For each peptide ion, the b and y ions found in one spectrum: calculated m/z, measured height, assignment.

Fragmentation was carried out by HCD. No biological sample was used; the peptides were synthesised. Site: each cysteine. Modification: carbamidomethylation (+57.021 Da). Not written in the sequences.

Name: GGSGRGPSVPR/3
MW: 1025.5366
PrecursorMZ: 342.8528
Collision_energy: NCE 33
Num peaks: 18
115.050 20 b2
136.589 6 y2^2
175.119 47 y1
202.082 2 b3
272.172 100 y2
278.166 3 y5^2
371.240 12 y3
384.727 5 y7^2
413.238 65 y8^2
415.205 5 b5
456.754 78 y9^2
458.272 36 y4
472.226 3 b6
485.265 12 y10^2
555.325 15 y5
569.279 2 b7
612.346 34 y6
656.311 3 b8

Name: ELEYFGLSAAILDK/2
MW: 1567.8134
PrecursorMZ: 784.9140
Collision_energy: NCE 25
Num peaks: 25
147.113 4 y1
243.134 23 b2
262.140 12 y2
372.177 39 b3
375.224 22 y3
488.308 9 y4
517.798 3 y10^2
535.240 12 b4
559.345 9 y5
599.329 4 y11^2
630.382 13 y6
663.851 2 y12^2
682.308 9 b5
717.414 43 y7
720.393 1 y13^2
739.330 4 b6
830.498 14 y8
852.414 5 b7
887.520 100 y9
939.446 1 b8
1034.588 63 y10
1081.520 3 b10
1194.604 2 b11
1197.651 33 y11
1326.694 17 y12

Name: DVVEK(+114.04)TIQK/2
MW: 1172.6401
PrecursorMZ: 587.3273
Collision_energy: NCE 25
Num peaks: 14
147.113 21 y1
215.103 53 b2
275.171 10 y2
314.171 21 b3
388.255 7 y3
430.745 8 y6^2
443.214 8 b4
480.280 100 y7^2
489.303 17 y4
685.352 8 b5
731.441 32 y5
860.484 69 y6
959.552 67 y7
1027.542 14 b8

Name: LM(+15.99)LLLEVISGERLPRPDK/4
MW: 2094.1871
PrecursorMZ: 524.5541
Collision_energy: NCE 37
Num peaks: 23
147.113 7 y1
180.100 59 y3^2
261.127 39 b2
359.193 5 y3
374.211 45 b3
385.547 2 y10^3
423.242 2 y11^3
441.269 5 y7^2
487.295 21 b4
515.294 3 y4
534.301 15 y9^2
577.817 100 y10^2
600.379 7 b5
612.346 8 y5
634.359 76 y11^2
683.894 48 y12^2
725.430 4 y6
729.422 7 b6
748.415 47 y13^2
804.957 47 y14^2
828.490 2 b7
861.499 15 y15^2
1154.628 1 y10

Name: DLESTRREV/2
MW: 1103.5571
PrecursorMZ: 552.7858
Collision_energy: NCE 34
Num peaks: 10
118.086 2 y1
229.118 26 b2
330.693 2 y5^2
358.161 5 b3
374.209 28 y6^2
403.230 4 y3
429.725 10 b7^2
438.730 20 y7^2
494.246 14 b8^2
495.272 100 y8^2

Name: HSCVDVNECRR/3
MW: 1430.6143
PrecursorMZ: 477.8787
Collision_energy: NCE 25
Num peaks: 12
175.119 2 y1
225.098 13 b2
246.129 12 y3^2
417.206 69 y6^2
474.719 2 y7^2
524.254 5 y8^2
599.224 23 b5
604.269 38 y9^2
629.259 2 b10^2
647.785 100 y10^2
698.293 1 b6
941.378 2 b8

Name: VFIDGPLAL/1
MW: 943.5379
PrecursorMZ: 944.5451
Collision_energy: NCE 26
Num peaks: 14
203.139 1 y2
247.144 15 b2
316.223 2 y3
360.228 4 b3
413.276 71 y4
470.297 52 y5
475.255 9 b4
532.277 10 b5
585.324 34 y6
629.329 24 b6
698.408 33 y7
742.413 40 b7
813.451 100 b8
845.477 4 y8

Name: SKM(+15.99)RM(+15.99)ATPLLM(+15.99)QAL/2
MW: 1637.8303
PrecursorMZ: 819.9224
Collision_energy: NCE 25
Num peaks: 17
132.102 2 y1
216.134 5 b2
331.198 17 y3
478.233 28 y4
524.768 5 b9^2
581.310 11 b10^2
591.317 11 y5
654.827 26 b11^2
718.857 60 b12^2
737.343 8 b6
754.375 100 b13^2
801.454 51 y7
838.391 47 b7
902.502 7 y8
1048.528 19 b9
1161.612 33 b10
1308.647 11 b11

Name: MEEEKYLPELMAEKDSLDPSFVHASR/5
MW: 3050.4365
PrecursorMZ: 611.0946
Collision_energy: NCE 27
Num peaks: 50
175.119 2 y1
235.627 11 y4^2
261.090 23 b2
262.151 4 y2
285.161 6 y5^2
300.828 2 y8^3
333.188 12 y3
358.696 6 y6^2
390.133 3 b3
402.212 3 y7^2
405.671 1 b6^2
450.738 100 y8^2
462.213 4 b7^2
470.247 28 y4
486.916 4 y13^3
508.251 9 y9^2
510.739 2 b8^2
519.176 3 b4
529.930 2 y14^3
553.609 14 y15^3
564.793 2 y10^2
569.315 14 y5
575.260 4 b9^2
597.289 20 y16^3
608.309 7 y11^2
631.802 3 b10^2
634.984 17 y17^3
647.271 6 b5
665.823 8 y12^2
677.998 7 y18^3
710.349 50 y19^3
716.384 9 y6
729.870 4 y13^2
748.044 3 y20^3
794.392 4 y14^2
802.398 2 y21^3
803.416 8 y7
810.334 17 b6
829.910 7 y15^2
895.431 7 y16^2
900.469 17 y8
923.418 18 b7
951.973 4 y17^2
1015.496 3 y9
1016.494 3 y18^2
1020.471 2 b8
1065.020 2 y19^2
1076.495 2 b18^2
1149.513 5 b9
1262.597 2 b10

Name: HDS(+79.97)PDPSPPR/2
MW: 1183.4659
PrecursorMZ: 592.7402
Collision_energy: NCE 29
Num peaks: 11
175.119 7 y1
253.093 32 b2
369.224 13 y3
420.091 20 b3
466.697 4 y8^2
553.309 100 y5
632.171 51 b5
765.389 45 y7
816.256 5 b7
932.387 6 y8
1047.414 7 y9

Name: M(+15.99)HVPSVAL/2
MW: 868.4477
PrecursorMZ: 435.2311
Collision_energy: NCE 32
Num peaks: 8
132.102 66 y1
203.139 26 y2
284.631 3 b5^2
285.102 47 b2
384.170 100 b3
568.255 21 b5
667.323 16 b6
738.360 7 b7

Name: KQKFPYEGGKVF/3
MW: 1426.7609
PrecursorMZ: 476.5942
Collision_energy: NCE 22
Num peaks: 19
166.086 67 y1
257.161 4 b2
265.155 19 y2
315.192 9 b5^2
396.724 36 b6^2
448.729 26 y8^2
450.271 4 y4
461.245 51 b7^2
507.293 49 y5
522.263 11 y9^2
532.324 10 b4
582.314 74 b10^2
586.311 21 y10^2
631.848 100 b11^2
636.335 43 y6
650.340 69 y11^2
799.398 14 y7
896.451 9 y8
1043.520 5 y9

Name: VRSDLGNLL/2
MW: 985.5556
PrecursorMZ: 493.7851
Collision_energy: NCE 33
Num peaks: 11
132.102 11 y1
245.186 6 y2
256.177 2 b2
314.674 2 b6^2
371.696 2 b7^2
428.238 4 b8^2
458.236 13 b4
571.320 12 b5
628.341 20 b6
742.384 100 b7
855.468 12 b8

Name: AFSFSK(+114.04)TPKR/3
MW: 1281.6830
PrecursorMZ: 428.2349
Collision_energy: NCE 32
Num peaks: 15
175.119 46 y1
219.113 24 b2
303.214 5 y2
306.145 4 b3
372.230 15 y5^2
400.267 71 y3
415.746 62 y6^2
489.280 32 y7^2
501.314 69 y4
532.796 56 y8^2
606.330 3 y9^2
743.452 33 y5
830.484 100 y6
977.553 6 y7
1064.585 2 y8